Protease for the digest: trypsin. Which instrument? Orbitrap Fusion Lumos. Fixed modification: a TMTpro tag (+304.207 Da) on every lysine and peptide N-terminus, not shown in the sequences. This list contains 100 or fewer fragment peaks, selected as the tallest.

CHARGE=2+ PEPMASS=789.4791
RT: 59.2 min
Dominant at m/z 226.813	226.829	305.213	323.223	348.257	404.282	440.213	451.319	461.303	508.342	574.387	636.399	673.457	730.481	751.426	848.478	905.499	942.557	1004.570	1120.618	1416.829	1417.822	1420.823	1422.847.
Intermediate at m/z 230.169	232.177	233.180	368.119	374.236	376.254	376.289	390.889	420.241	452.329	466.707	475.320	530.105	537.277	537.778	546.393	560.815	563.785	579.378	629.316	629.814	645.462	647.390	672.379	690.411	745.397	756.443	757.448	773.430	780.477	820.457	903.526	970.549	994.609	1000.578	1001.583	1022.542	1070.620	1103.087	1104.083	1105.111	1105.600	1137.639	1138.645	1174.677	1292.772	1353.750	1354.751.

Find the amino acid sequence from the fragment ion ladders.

The precursor m/z of 789.4791 at charge 2+ translates to a neutral mass of 1576.944 Da.

y series from the C-terminal end, starting value H2O + H+ (19.018):
y1 451.319: +432.301 = K(+304.21)
y2 508.342: +57.023 = G
y3 579.378: +71.036 = A
y4 636.399: +57.021 = G
y5 751.426: +115.027 = a gap consistent with D
y6 848.478: +97.052 = P
y7 905.499: +57.021 = G
y8 1004.570: +99.071 = V
y10 1174.677: +170.107 = a gap (could be A + V, or G + L/I, in either order)
The gap from the last y ion to the whole peptide (MH+) is 403.27, which corresponds to V with the terminal +304.21

b series, read from the N-terminus, starting from a proton (1.007):
b1 404.282: +403.275 = V with the terminal +304.21
b2 461.303: +57.021 = G
b3 574.387: +113.084 = L/I
b4 673.457: +99.070 = V
b5 730.481: +57.024 = G
b7 942.557: +212.076 = a gap (could be D + P, in either order)
b? 1070.620: +128.063 = a gap (could be Q, or A + G, in either order)
Final b -> MH+ less water: 489.32 = a gap (could be G + K(+304.21), in either order)

The steps fix VGLVGP[115.027]GAGK, where a mass stands for residues that they leave open. Mass does not tell L from I, so L stands for either.

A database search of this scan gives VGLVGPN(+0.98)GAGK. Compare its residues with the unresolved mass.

115.027: N(+0.98), 115.027 by calculation
The whole peptide comes to 1576.943 Da, against 1576.944 measured.

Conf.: very high
Fragment ions:
whole tag 305.213
a1 376.289
b1 404.282
y1 451.319
b2 461.303
y2 508.342
a3 546.393
b3 574.387
y3 579.378
y4 636.399
a4 645.462
b4 673.457
b5 730.481
y5 751.426
precursor-H2O^2 780.477
y6 848.478
y7 905.499
b7 942.557
y8 1004.570
b9 1070.620
y10 1174.677